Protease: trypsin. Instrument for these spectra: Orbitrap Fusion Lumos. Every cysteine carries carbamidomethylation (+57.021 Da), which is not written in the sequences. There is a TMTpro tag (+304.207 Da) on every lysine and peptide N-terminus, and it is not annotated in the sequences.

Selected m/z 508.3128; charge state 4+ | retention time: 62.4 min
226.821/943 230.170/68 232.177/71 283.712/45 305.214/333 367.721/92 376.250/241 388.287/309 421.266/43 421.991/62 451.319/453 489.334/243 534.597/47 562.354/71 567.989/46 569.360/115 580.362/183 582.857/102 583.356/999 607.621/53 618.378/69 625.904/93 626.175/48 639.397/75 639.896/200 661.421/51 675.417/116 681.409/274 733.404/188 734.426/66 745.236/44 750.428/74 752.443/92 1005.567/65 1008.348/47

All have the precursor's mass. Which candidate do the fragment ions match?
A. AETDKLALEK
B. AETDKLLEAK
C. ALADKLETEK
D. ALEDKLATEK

D (ALEDKLATEK).

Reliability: 99%
Annotation: y(1) = 451.319, y(2) = 580.362, y(3) = 681.409, y(4) = 752.443, b(1) = 376.250, b(2) = 489.334, b(3) = 618.378, b(4) = 733.404, b(5)++ = 583.356, b(6)++ = 639.896, b(7)++ = 675.417, y(2)-H2O = 562.354, y(4)-H2O++ = 367.721, internal DKL = 661.421, intact tag = 305.214